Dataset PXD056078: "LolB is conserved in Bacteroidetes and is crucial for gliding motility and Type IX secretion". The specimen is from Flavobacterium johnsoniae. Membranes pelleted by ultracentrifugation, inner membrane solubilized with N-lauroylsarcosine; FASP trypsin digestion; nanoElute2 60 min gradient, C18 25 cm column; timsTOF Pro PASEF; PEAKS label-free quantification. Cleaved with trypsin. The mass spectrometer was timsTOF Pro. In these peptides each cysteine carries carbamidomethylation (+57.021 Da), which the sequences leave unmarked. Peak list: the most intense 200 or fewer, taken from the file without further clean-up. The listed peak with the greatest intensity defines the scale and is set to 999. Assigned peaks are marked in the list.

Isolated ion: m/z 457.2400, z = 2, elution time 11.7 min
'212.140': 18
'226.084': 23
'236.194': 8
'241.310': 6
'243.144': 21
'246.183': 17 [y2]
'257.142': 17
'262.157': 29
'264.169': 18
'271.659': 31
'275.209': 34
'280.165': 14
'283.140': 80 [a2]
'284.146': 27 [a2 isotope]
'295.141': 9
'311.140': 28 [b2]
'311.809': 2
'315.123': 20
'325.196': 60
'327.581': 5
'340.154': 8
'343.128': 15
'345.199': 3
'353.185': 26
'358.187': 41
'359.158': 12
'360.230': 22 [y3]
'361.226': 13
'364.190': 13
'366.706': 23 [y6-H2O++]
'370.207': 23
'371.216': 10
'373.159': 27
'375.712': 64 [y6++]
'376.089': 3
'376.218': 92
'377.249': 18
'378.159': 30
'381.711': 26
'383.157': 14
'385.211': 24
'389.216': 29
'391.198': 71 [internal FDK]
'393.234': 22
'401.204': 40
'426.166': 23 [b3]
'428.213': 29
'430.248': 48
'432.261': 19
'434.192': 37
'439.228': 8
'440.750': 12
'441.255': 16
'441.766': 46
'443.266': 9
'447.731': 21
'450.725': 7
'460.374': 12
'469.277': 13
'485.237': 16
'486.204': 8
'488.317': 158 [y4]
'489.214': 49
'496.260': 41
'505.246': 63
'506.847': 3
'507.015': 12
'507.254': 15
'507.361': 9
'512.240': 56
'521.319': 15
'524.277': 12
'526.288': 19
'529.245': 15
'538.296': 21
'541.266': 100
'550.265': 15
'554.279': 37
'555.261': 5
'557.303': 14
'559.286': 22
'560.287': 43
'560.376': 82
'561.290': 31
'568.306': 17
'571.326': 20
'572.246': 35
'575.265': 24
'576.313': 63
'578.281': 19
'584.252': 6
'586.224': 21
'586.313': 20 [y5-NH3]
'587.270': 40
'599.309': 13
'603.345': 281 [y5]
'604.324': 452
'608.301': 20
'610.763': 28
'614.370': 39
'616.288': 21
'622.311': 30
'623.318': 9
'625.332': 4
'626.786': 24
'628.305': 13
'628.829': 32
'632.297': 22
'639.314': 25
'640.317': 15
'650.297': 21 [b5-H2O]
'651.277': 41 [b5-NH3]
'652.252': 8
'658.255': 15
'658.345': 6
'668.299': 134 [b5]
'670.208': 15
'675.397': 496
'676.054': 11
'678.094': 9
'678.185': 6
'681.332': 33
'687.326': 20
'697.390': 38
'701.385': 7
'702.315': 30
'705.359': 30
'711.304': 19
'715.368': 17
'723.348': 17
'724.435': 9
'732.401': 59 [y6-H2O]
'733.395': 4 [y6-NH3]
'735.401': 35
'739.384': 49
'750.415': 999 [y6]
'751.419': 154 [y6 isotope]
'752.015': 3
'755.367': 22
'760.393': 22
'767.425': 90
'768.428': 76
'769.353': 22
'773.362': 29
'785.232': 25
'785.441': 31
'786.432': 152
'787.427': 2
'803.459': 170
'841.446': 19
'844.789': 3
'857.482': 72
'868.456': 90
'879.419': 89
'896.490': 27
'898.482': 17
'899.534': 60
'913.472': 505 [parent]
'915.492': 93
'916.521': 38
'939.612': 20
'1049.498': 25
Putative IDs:
#1 YFDKNVK, very high, 99%
PTMs: none
Error: -5.5 ppm
Explained intensity: 36%
Backbone bonds with an ion: 5 of 6
Measured neutral mass: 912.465 Da
Order not shown by the fragments: V6-K7